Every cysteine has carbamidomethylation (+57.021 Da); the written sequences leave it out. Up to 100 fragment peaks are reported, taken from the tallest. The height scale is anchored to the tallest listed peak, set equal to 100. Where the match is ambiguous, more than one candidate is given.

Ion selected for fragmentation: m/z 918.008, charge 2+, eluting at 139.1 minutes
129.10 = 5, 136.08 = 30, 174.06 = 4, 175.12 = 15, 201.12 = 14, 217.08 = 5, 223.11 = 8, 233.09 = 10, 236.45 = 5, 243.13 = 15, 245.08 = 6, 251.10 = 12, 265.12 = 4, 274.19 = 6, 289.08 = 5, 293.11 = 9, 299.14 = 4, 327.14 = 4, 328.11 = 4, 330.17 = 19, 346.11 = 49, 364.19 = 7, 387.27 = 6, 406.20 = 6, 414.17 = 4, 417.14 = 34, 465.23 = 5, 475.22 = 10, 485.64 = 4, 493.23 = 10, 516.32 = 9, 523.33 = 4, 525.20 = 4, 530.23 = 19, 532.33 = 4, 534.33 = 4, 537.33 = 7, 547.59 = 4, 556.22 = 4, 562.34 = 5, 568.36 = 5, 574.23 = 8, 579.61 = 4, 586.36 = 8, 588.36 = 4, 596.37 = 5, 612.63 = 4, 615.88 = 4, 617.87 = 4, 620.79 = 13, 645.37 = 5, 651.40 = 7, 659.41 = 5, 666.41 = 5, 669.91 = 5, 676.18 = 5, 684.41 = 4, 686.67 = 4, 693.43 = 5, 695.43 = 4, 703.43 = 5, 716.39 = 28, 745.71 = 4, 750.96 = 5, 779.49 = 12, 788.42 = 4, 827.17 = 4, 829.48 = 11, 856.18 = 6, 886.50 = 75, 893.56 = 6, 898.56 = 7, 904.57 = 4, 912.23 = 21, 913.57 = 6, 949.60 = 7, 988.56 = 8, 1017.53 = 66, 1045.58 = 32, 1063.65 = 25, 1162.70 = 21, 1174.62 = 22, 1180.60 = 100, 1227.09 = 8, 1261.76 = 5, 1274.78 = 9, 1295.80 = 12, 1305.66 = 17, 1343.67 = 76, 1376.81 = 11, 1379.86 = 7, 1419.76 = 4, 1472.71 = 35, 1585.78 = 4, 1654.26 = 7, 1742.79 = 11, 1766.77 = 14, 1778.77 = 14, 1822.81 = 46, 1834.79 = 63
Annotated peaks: 175.12 (y1), 217.08 (a2), 245.08 (b2), 328.11 (b3-H2O), 532.33 (y9^2+), 556.22 (b5-H2O), 574.23 (b5), 666.41 (y5), 779.49 (y6), 949.60 (y8), 1063.65 (y9), 1162.70 (y10), 1261.76 (y11), 1376.81 (y12)
Proposed sequence: DETLDVVNGLLQHILR
Chance of being right: 0.90
Modifications: none
Formula: C80H135N23O26
Monoisotopic mass: 1833.9949 Da
Explained intensity: 10%
Bonds covered: 9 of 15
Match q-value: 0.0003
Protein match: 7-methylguanosine phosphate-specific 5'-nucleotidase (Nt5c3b, Q6AYP7)
Position in protein: 275-290
Protein's organism: Rattus norvegicus
Precursor neutral mass: 1834.001 Da
Order not fixed by the main ion series: D1-E2, T3-L4, G9-L10, Q12-L15
Apparently also in the isolation window: YSLEYYMGLAEELVR, 2+, precursor 918.45. Ions: 251.10 (b2), 274.19 (y2), 364.19 (b3), 387.27 (y3), 493.23 (b4), 516.32 (y4), 716.39 (y6), 829.48 (y7), 886.50 (y8), 1017.53 (y9), 1180.60 (y10), 1343.67 (y11), 1472.71 (y12)

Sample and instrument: The biological material was derived from Rattus norvegicus. Peptides were generated by digestion with trypsin. Tandem mass spectra were obtained on Q Exactive.